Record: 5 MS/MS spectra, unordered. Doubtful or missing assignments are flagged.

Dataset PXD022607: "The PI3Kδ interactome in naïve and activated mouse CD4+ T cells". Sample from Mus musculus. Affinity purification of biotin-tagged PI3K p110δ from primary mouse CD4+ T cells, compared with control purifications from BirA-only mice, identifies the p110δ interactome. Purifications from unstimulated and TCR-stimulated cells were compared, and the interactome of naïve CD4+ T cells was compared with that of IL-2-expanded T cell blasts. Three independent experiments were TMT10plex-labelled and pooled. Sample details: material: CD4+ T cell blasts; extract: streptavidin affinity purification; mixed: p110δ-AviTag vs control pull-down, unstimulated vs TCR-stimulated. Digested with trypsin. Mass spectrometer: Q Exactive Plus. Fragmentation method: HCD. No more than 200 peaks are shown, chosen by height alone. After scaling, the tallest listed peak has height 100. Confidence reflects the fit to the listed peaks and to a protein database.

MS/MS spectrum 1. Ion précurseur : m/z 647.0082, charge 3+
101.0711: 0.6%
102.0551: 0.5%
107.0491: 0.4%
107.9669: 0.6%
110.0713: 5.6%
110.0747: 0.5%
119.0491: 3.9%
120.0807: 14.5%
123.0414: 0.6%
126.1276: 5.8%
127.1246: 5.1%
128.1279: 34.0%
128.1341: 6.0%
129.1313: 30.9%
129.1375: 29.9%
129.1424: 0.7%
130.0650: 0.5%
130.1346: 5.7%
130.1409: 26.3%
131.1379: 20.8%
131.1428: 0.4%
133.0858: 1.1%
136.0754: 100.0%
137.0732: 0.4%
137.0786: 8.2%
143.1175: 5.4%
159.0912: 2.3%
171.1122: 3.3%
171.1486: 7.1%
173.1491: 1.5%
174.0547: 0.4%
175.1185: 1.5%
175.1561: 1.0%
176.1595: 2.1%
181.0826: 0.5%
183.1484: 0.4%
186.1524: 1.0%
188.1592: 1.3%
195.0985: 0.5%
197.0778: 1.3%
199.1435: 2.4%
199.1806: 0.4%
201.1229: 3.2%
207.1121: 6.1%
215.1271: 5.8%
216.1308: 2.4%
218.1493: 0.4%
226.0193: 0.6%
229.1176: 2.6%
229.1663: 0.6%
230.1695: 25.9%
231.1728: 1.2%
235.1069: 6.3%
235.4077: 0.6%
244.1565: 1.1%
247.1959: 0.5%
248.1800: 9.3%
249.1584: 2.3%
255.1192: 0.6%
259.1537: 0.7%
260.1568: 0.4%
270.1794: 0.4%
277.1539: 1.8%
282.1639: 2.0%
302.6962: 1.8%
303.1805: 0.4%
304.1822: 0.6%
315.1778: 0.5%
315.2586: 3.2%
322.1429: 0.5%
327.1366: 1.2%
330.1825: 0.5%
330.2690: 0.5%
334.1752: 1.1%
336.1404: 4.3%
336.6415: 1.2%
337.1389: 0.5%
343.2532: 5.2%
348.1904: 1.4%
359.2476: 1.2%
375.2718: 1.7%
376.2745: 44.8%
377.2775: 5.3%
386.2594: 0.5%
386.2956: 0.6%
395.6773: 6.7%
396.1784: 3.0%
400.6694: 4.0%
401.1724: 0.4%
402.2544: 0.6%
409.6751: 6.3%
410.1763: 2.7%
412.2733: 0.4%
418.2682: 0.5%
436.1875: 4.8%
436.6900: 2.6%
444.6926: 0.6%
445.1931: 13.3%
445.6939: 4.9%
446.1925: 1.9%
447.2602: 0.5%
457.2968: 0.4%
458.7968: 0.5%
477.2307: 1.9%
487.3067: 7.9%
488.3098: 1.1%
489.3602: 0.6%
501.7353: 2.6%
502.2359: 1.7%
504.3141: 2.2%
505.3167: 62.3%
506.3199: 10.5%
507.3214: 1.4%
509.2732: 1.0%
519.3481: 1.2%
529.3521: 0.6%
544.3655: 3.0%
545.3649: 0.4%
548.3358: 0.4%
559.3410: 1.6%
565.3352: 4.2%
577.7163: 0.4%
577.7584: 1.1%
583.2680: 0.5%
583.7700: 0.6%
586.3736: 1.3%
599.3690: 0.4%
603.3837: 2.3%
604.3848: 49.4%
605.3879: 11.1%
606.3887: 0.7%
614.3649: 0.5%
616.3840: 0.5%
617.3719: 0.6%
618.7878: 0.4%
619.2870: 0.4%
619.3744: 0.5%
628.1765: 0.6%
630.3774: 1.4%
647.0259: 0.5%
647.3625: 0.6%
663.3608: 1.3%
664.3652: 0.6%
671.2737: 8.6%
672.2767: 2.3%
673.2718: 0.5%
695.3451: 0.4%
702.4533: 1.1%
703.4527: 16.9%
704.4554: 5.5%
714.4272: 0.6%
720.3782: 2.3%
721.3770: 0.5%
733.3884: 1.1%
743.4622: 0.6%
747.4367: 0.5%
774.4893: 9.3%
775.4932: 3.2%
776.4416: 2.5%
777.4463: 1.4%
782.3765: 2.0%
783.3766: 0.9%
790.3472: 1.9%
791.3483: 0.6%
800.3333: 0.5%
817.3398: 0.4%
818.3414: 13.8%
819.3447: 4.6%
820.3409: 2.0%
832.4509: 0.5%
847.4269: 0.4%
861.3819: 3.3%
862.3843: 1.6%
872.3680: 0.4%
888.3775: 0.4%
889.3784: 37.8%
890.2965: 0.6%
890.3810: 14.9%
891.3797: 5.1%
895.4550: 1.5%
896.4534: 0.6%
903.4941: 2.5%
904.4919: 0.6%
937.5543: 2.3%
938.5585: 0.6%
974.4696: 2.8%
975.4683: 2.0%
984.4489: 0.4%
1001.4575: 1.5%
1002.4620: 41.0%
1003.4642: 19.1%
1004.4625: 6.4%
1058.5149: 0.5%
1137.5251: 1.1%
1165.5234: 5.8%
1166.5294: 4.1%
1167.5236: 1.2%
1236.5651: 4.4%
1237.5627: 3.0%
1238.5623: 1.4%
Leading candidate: unidentified
Observed mass: 1938.003 Da

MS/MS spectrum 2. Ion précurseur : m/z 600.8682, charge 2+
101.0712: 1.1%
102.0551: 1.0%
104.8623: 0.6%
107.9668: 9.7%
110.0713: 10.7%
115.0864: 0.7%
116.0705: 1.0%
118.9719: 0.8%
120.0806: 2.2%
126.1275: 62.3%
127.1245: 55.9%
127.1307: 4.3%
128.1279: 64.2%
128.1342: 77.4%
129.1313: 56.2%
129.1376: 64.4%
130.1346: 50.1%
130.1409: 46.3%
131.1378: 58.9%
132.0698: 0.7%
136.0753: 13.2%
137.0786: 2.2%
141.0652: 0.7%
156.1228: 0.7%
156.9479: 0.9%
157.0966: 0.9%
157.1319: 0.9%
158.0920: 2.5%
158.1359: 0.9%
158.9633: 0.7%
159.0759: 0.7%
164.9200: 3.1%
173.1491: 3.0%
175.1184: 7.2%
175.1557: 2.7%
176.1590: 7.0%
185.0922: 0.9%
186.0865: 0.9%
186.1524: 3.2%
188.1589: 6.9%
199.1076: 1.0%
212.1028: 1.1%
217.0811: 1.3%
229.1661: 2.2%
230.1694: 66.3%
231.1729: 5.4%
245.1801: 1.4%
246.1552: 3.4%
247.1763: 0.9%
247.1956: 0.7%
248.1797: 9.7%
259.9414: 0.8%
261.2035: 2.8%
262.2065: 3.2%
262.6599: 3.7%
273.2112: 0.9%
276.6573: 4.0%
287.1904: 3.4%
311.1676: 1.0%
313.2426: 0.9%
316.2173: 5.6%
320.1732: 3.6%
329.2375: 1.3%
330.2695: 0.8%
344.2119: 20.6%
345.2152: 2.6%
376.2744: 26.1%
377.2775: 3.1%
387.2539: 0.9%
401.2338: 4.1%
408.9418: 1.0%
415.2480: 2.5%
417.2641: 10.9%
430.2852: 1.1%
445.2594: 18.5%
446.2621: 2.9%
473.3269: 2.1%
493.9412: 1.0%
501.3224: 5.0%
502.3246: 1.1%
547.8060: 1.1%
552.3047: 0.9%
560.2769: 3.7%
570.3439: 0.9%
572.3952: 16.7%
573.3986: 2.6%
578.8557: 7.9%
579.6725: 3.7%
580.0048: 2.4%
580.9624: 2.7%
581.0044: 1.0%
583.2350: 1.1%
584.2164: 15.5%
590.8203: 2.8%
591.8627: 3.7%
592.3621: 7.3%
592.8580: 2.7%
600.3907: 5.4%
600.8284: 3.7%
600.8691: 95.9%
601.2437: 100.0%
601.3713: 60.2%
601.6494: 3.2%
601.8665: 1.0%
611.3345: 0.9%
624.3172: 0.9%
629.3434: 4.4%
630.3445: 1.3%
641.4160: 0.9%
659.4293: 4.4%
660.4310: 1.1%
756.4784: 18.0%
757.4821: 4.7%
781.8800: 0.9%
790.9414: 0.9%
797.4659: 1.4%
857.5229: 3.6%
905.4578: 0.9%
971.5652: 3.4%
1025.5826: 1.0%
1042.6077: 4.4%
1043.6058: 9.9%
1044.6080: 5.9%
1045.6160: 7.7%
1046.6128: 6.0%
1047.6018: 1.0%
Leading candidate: [TMT6plex]-NTPSPVK[TMT6plex] - 0.65
Observed mass: 1199.722 Da
Ions assigned:
ion	m/z
y1+	376.27
y3+	572.40
y4+	659.43
y5+	756.48
y6+	857.52
b1+	344.21
b2+	445.26
b4+	629.34
y4-H2O+	641.42
b4-H2O+	611.33
a1+	316.22
a2+	417.26
parent-H2O++	591.86
parent-NH3++	592.36
parent++	600.87
tag ion	230.17
tag reporter	126.13
tag reporter	127.12
tag reporter	127.13
tag reporter	128.13
tag reporter	128.13
tag reporter	129.13
tag reporter	129.14
tag reporter	130.13
tag reporter	130.14
tag reporter	131.14
tag ion isotope	231.17
b1+ isotope	345.22
y1+ isotope	377.28
b2+ isotope	446.26
y3+ isotope	573.40
parent++ isotope	601.37
b4+ isotope	630.34
y4+ isotope	660.43
y5+ isotope	757.48

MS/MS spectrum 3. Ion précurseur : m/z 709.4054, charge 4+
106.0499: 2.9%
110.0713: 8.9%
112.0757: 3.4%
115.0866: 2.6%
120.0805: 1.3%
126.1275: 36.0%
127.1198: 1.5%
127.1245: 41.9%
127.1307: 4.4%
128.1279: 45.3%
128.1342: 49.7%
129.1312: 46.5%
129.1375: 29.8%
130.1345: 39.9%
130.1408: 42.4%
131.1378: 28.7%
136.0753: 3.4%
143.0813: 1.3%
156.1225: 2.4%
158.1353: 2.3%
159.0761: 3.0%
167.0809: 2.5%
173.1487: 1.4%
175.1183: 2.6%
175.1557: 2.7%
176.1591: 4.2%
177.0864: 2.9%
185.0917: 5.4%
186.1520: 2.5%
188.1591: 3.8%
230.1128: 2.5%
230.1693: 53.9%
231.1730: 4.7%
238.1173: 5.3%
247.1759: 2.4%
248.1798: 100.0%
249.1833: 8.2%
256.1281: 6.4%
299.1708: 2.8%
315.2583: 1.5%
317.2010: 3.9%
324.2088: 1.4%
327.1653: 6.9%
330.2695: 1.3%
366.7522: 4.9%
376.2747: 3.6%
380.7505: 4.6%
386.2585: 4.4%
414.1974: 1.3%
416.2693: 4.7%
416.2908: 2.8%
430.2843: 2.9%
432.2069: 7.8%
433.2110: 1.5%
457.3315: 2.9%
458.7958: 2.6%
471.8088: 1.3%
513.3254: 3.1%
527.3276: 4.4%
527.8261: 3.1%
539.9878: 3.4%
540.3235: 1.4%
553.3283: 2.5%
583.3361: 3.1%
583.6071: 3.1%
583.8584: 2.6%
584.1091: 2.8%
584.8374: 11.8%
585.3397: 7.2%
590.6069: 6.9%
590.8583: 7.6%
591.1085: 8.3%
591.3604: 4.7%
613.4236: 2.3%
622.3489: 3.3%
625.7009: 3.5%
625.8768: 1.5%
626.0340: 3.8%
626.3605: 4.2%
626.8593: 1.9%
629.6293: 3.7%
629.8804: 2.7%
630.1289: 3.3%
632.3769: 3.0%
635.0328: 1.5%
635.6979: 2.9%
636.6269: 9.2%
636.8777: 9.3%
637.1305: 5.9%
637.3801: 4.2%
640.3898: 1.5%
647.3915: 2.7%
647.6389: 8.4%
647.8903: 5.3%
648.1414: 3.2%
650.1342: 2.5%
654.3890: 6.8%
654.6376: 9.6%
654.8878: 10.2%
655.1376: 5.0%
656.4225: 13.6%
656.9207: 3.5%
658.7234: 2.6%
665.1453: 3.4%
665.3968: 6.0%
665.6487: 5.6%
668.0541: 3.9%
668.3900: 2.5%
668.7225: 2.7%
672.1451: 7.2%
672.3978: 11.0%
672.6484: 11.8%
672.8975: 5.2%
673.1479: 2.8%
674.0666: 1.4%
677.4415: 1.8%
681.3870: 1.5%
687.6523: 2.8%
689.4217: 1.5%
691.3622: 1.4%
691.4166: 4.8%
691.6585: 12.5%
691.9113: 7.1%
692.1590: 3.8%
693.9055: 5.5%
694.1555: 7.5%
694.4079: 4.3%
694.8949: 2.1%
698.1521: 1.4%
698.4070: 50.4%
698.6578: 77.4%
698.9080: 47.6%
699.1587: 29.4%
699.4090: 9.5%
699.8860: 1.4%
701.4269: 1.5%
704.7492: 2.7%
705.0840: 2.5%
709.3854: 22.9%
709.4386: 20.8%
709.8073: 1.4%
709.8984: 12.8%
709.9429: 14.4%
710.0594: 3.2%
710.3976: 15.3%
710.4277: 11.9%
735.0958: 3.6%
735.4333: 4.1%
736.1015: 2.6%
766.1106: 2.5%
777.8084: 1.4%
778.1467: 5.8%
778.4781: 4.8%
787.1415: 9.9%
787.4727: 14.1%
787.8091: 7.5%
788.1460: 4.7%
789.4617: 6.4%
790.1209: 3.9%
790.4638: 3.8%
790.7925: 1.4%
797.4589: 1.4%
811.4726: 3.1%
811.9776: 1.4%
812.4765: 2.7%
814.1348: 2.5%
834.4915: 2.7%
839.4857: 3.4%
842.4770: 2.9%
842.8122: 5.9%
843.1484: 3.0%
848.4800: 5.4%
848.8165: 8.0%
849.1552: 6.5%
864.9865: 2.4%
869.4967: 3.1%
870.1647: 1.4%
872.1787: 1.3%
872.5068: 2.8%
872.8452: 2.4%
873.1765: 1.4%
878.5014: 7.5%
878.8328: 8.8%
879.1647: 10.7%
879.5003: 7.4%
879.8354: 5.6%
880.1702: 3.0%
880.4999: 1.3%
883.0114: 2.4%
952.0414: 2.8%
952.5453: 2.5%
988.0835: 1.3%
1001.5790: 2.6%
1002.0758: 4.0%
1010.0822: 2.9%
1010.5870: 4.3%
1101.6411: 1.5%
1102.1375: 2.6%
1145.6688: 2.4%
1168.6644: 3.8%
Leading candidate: unassigned
Observed mass: 2833.592 Da

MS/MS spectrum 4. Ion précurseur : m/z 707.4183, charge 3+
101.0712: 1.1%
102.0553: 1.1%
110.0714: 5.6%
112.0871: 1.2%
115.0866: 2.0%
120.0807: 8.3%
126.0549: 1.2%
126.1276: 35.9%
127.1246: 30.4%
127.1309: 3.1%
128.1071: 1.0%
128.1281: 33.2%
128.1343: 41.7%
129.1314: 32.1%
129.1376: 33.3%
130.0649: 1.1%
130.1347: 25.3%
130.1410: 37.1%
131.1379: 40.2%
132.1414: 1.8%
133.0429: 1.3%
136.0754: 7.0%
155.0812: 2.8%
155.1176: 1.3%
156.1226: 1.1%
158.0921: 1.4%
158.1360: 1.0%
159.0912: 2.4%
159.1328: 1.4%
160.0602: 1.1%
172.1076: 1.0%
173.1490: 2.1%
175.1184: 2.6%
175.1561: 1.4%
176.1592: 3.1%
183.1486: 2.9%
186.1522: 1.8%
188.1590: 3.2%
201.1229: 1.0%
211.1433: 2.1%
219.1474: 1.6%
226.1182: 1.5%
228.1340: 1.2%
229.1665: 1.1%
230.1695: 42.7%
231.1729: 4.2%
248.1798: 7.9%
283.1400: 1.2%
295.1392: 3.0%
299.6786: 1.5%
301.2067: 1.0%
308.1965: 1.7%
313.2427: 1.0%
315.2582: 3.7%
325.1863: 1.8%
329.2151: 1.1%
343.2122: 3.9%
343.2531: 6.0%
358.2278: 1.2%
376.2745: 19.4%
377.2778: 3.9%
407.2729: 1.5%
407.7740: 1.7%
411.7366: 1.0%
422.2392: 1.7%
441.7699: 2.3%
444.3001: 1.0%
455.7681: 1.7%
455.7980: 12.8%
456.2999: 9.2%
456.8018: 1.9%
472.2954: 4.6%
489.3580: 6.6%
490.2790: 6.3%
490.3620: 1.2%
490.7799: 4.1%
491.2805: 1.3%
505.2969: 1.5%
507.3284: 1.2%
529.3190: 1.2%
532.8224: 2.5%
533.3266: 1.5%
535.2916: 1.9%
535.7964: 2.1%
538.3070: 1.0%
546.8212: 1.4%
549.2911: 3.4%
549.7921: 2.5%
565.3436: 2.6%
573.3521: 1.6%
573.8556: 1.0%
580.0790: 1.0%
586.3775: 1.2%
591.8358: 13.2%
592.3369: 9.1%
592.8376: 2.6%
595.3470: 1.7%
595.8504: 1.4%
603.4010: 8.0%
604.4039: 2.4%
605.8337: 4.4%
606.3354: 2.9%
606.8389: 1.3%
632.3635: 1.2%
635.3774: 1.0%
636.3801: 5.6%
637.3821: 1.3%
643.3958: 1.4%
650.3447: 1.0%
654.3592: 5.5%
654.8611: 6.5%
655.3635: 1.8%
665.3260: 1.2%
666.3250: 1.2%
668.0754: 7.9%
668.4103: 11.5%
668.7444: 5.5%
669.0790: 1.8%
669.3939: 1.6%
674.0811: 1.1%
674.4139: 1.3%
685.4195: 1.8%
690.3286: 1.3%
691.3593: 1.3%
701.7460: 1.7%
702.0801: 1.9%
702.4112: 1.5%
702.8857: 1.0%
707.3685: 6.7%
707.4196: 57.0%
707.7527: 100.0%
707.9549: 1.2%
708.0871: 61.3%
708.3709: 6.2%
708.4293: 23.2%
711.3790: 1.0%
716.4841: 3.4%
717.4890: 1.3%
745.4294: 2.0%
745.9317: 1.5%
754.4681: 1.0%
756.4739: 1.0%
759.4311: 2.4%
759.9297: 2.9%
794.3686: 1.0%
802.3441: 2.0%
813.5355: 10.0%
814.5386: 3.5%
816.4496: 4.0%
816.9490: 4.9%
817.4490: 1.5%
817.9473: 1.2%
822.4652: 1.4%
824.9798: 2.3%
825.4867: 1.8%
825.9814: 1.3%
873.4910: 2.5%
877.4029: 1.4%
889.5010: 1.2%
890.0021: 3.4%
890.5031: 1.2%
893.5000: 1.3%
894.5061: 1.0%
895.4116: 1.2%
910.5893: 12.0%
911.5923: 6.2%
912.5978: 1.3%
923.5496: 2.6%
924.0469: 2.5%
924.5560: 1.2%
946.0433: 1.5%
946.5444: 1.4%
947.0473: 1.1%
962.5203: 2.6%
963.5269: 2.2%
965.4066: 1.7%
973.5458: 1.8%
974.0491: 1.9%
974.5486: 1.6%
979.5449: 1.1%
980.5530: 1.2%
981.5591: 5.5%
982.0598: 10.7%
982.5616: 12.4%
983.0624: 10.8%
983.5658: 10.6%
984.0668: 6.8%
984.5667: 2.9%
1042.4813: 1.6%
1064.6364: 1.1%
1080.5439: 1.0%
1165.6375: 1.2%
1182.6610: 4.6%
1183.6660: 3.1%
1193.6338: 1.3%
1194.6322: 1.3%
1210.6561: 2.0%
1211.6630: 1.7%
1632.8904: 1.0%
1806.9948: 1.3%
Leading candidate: not identified
Observed mass: 2119.233 Da

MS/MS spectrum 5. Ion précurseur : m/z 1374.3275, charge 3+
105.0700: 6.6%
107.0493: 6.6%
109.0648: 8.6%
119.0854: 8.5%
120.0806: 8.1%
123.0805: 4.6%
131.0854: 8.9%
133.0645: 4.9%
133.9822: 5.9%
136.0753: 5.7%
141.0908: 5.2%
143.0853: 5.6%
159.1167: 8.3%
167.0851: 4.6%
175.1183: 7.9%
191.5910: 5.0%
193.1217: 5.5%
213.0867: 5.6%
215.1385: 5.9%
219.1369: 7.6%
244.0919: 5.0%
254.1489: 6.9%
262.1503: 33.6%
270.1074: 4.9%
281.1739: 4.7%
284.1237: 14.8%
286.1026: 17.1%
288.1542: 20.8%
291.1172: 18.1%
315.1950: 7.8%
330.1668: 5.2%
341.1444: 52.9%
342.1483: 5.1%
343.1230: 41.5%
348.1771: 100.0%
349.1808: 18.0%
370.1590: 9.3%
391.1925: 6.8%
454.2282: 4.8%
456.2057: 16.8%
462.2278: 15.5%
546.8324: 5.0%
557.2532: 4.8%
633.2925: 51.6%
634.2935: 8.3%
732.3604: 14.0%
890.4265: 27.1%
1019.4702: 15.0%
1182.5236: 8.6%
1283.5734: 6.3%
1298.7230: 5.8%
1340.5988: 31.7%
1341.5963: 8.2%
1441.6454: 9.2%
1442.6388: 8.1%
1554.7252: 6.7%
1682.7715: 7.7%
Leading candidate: none found
Observed mass: 4119.961 Da